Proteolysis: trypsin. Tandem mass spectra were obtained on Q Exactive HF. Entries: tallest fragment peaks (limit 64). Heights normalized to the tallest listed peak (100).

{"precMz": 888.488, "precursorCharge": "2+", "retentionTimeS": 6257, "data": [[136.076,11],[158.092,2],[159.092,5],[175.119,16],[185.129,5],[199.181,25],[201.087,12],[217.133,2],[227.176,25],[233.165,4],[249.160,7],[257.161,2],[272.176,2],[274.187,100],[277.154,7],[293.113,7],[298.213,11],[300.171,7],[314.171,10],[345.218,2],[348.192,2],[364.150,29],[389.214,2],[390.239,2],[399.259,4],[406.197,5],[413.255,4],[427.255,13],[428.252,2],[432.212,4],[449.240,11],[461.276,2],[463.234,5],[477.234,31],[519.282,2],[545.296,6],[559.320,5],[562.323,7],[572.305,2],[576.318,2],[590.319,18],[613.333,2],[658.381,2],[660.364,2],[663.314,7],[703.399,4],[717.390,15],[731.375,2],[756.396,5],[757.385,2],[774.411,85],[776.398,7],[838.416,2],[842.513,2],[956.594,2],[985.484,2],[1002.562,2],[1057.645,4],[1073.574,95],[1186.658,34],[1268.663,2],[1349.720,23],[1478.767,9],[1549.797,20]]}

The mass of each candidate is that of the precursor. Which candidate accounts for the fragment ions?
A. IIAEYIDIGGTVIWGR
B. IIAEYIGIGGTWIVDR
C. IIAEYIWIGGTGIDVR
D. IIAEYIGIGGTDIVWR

Answer C: IIAEYIWIGGTGIDVR. Matched b and y fragment ions: 11 for A, 12 for B, 18 for C and 11 for D.

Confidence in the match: 99%
Fragment assignments: 274.187 (y(2)); 1073.574 (y(10)); 774.411 (y(8)); 1186.658 (y(11)); 477.234 (int. IAEY); 364.150 (int. AEY); 199.181 (a(2)); 227.176 (b(2)); 1349.720 (y(12)); 1549.797 (y(14)); 590.319 (b(5)); 175.119 (y(1)); 717.390 (y(7)); 427.255 (b(4)); 201.087 (int. AE); 136.076 (Imm-Y); 298.213 (b(3)); 314.171 (int. IAE); 1478.767 (y(13)); 562.323 (a(5)); 300.171 (int. IW); 249.160 (int. YI-CO); 293.113 (int. EY); 277.154 (int. YI); 159.092 (Imm-W); 463.234 (int. YIW); 185.129 (int. IA); 559.320 (y(5)); 756.396 (y(8)-H2O); 406.197 (int. EYI); 703.399 (b(6)); 399.259 (a(4)); 413.255 (int. IWI); 660.364 (y(6)); 1002.562 (b(8)); 757.385 (y(8)-NH3); 257.161 (y(2)-NH3); 272.176 (int. IW-CO); 389.214 (y(3)); 576.318 (int. YIWI); 158.092 (y(1)-NH3); 731.375 (y(13)-NH3++); 572.305 (b(5)-H2O)